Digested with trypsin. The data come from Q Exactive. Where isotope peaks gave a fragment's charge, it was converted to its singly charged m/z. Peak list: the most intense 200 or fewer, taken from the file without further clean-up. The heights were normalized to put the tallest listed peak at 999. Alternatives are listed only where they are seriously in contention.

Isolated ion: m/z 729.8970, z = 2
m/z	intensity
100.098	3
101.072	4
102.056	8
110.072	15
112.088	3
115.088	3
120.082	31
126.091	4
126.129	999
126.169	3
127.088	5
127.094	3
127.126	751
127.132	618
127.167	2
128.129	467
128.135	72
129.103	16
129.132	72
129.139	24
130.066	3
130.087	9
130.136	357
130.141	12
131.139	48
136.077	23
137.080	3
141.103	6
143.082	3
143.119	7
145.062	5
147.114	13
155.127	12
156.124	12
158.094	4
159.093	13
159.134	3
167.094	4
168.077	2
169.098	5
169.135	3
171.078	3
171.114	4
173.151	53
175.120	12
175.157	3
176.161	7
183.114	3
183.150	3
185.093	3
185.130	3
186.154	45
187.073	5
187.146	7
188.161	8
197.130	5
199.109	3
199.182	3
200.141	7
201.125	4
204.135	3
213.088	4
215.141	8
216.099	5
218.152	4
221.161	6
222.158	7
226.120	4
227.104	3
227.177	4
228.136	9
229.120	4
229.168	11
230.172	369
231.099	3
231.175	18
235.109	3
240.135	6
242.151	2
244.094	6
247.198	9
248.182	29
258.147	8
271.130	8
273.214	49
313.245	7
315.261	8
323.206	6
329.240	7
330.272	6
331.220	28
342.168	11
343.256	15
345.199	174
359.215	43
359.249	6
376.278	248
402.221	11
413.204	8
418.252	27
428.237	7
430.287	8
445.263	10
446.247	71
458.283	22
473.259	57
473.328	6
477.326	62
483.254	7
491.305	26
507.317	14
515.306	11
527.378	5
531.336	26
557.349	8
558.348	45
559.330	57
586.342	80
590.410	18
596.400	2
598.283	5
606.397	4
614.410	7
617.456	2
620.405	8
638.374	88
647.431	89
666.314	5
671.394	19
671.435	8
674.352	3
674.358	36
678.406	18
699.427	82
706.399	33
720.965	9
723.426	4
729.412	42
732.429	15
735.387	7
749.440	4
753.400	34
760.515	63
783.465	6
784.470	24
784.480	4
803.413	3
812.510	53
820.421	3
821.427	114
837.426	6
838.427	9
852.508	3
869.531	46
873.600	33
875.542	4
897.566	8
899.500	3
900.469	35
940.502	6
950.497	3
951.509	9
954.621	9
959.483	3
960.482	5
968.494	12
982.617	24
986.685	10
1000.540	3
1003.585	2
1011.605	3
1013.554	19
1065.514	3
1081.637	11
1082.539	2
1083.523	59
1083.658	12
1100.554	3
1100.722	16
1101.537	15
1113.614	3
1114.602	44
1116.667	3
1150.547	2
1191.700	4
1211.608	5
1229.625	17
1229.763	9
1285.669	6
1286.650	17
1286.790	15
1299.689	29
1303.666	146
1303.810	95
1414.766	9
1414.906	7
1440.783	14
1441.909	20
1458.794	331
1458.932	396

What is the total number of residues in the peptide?
The peptide is 8 residues long.

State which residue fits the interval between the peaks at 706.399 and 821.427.
That is a gap of 115.028, so it matches aspartate (D) (residue mass 115.027).

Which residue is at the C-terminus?
Lysine, i.e. K.

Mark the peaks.
imm(F) 120.082
reporter 126.129
reporter 127.126
reporter 127.132
reporter 128.129
reporter 128.135
reporter 129.132
reporter 129.139
reporter 130.136
reporter 130.141
reporter 131.139
whole tag 230.172
whole tag M+1 231.175
b1 345.199
y1-NH3 359.249
y1 376.278
a2 418.252
b2-H2O 428.237
b2 446.247
y2 491.305
a3 531.336
b3 559.330
y3 638.374
a4 678.406
b4 706.399
y4-H2O 735.387
y4 753.400
b5-H2O 803.413
b5 821.427
y5 900.469
a6 940.502
b6 968.494
y6 1013.554
b7-H2O 1065.514
b7 1083.523
y7 1114.602
parent 1458.794

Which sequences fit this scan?
  [+229.1629]-DTLFDFDK[+229.1629] (0.99)